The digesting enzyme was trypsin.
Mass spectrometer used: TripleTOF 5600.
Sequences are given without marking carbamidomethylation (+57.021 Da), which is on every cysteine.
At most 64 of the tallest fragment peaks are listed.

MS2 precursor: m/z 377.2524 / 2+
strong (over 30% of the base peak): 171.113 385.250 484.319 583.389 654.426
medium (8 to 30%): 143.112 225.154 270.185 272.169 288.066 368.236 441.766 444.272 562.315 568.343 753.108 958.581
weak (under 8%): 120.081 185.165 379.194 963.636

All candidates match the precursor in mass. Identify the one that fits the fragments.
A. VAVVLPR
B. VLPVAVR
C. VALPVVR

A: VAVVLPR.

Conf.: almost certain
Annotation: 171.113: b2, 270.185: b3, 272.169: y2, 385.250: y3, 484.319: y4, 583.389: y5, 654.426: y6